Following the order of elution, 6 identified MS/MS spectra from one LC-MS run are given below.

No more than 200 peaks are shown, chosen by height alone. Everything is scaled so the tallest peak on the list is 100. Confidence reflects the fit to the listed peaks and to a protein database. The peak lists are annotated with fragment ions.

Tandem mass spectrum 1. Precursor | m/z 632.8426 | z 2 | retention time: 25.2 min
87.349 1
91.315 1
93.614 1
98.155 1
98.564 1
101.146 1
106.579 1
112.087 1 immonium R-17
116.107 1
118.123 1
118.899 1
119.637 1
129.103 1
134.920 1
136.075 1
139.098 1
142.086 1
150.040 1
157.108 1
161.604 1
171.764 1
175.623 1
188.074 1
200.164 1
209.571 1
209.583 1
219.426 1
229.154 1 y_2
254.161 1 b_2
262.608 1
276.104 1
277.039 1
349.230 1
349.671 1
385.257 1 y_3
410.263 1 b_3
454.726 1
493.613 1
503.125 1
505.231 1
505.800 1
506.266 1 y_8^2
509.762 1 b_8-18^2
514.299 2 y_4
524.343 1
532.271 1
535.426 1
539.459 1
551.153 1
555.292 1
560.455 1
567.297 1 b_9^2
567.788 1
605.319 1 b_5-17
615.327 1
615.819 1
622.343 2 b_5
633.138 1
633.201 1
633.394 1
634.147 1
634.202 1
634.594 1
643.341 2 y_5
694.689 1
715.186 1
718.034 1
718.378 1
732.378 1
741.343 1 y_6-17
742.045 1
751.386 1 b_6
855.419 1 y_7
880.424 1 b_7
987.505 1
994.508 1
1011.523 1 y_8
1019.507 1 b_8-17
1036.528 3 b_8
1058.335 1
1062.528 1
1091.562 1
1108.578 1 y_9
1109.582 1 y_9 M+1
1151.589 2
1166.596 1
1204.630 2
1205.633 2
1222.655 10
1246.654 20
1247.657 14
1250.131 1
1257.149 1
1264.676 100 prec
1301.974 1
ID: RPRPDEERPL (confidence 0.90)
PTMs: none
Formula: C53H89N19O17
Calculated mass: 1263.6684 Da
Species: Homo sapiens

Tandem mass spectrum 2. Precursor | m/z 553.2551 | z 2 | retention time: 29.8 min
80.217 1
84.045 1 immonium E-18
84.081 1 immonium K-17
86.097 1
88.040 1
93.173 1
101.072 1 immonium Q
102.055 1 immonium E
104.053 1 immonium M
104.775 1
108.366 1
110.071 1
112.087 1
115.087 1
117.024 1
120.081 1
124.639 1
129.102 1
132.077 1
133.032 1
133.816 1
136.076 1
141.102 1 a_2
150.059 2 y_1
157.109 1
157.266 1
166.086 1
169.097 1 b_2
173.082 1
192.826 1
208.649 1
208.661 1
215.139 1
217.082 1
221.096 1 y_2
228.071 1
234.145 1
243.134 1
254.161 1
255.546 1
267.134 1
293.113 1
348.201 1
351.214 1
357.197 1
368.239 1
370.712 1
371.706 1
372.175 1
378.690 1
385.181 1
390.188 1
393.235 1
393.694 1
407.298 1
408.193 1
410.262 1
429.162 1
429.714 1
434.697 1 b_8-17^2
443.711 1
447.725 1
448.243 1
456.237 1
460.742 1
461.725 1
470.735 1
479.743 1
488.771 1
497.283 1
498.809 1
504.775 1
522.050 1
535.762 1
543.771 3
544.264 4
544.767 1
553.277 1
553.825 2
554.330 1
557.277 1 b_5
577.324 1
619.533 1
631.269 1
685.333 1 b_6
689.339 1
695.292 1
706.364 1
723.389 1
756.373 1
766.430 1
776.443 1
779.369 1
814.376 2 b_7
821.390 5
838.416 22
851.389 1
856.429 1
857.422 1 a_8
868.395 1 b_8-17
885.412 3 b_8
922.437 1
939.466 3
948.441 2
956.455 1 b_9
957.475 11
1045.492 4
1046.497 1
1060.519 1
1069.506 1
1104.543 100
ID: APMKEQEAAM (confidence 0.90)
PTMs: none
Formula: C45H76N12O16S2
Calculated mass: 1104.4944 Da
Species: Homo sapiens
Probable co-eluting peptide: RPRPSEDTF, charge 2, m/z 552.78; its peaks: y_1 = 166.086; b_2 = 254.161; y_2 = 267.134; b_3 = 410.262; y_6 = 695.292; b_6 = 723.389; b_7 = 838.416; y_7 = 851.389; b_8 = 939.466; y_8 = 948.441

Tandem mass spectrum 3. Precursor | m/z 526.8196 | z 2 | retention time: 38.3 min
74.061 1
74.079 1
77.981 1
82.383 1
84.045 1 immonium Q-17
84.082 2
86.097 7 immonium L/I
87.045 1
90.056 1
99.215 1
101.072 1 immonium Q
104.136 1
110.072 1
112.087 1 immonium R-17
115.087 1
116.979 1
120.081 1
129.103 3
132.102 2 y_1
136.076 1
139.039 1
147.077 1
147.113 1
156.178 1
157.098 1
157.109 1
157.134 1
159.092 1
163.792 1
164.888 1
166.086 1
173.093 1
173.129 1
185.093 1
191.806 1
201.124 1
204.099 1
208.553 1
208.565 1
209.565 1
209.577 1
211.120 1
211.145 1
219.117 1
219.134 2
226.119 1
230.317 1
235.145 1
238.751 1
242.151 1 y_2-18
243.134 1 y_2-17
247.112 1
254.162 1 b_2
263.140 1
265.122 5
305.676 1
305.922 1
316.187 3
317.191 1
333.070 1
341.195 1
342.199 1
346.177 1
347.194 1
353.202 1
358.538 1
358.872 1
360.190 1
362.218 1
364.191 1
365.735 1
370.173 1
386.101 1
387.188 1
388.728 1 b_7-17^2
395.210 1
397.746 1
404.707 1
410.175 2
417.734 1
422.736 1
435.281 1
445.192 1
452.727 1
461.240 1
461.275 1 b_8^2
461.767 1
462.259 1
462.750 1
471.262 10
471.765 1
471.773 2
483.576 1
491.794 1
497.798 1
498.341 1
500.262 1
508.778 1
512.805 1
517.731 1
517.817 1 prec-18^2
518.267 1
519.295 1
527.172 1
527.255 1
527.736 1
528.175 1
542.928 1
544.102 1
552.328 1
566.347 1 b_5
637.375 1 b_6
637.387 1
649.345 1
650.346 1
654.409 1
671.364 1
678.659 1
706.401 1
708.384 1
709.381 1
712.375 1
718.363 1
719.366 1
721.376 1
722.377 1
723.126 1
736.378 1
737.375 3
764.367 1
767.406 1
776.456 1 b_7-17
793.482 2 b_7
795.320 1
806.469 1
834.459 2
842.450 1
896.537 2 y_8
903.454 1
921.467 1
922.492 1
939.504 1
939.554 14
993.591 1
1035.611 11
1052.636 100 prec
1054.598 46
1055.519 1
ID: RPQALARQL (confidence 0.90)
PTMs: none
Formula: C45H81N17O12
Calculated mass: 1051.6251 Da
Species: Homo sapiens
Probable co-eluting peptide: SPRPPNSPSI, charge 2, m/z 526.28; its peaks: b_2 = 185.093; y_2 = 219.134; y_3 = 316.187; b_3 = 341.195; b_6 = 649.345; b_7 = 736.378

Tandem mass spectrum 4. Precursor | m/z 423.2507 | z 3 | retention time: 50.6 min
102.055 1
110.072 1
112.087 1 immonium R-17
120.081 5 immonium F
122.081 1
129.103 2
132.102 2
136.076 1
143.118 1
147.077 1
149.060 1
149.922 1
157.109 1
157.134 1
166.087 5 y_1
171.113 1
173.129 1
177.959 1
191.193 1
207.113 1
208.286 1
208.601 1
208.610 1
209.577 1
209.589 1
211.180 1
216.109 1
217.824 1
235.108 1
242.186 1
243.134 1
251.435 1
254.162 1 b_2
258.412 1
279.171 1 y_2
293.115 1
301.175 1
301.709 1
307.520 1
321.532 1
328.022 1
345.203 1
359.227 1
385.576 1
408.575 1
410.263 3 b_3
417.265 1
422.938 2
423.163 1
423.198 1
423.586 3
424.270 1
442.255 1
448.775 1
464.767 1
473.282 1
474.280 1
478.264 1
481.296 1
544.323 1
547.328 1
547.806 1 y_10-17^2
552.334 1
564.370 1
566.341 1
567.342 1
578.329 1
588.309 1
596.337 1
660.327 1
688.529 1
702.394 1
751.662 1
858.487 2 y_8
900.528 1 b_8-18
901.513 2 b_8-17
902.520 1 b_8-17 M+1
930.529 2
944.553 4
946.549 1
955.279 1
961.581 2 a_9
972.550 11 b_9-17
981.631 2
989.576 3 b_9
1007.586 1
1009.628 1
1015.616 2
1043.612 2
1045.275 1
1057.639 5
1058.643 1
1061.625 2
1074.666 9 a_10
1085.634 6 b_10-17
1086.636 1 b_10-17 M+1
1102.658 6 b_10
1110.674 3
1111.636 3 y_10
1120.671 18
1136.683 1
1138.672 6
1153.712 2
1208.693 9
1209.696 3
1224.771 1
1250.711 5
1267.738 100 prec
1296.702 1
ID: RPRPGRPTALF (confidence 0.90)
PTMs: none
Formula: C57H94N20O13
Calculated mass: 1266.7309 Da
Species: Homo sapiens

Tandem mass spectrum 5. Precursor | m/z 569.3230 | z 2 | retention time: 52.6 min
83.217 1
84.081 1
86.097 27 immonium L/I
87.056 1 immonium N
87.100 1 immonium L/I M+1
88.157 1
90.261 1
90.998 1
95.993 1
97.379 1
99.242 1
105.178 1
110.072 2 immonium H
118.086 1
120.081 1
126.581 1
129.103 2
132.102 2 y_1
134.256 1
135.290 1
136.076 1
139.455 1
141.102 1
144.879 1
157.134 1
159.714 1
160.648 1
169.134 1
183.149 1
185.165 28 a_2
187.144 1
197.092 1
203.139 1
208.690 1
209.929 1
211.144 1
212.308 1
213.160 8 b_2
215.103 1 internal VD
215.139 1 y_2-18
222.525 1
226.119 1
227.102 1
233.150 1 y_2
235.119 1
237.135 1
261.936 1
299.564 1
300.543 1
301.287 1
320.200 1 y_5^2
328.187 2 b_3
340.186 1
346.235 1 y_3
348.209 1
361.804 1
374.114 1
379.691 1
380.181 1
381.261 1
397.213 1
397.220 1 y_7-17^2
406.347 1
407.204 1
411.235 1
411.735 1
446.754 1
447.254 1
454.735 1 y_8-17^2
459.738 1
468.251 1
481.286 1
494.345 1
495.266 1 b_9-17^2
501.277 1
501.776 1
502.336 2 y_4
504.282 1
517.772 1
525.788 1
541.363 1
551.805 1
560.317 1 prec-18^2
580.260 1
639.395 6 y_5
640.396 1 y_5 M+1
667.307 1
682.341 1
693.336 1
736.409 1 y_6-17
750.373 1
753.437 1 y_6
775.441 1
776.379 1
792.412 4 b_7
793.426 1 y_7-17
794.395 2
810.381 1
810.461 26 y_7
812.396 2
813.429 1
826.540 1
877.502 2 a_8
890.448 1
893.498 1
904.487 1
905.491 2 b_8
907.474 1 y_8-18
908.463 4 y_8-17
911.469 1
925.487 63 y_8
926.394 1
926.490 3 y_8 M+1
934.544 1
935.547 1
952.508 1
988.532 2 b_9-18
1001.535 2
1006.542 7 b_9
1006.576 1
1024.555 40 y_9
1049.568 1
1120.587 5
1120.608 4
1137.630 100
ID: IVDGNHRLTL (confidence 0.99)
PTMs: none
Formula: C49H84N16O15
Calculated mass: 1136.6302 Da

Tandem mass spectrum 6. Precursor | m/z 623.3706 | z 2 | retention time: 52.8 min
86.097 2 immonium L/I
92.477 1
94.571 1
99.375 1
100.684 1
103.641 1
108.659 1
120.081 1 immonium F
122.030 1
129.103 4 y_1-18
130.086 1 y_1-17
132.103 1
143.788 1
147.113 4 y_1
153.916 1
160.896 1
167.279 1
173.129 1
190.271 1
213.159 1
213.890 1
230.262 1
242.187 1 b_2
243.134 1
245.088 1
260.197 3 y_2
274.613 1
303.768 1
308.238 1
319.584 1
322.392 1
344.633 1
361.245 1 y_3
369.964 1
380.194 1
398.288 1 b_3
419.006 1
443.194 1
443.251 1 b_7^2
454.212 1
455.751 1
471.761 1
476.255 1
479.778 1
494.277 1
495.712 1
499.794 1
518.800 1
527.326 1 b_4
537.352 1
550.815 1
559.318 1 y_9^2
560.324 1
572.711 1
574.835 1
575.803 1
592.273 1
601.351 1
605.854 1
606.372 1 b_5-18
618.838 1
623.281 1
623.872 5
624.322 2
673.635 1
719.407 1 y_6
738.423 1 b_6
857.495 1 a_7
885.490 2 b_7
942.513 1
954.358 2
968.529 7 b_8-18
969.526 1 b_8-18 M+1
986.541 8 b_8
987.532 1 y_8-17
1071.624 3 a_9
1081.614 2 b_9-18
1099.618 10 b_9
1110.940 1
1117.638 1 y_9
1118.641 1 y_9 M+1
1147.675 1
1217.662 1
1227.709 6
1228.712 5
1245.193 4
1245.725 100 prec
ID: KLREPNFTLK (confidence 0.90)
PTMs: none
Formula: C57H96N16O15
Calculated mass: 1244.7241 Da
Species: Homo sapiens

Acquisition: The specimen is from Homo sapiens. Conditions of this sample: material: lung tumor tissue; clinical group: non-small cell lung carcinoma; extract: MHC class I immunoprecipitation (W6/32), eluted peptides. No digest: the peptides were measured without adding a protease. Source instrument: orbitrap.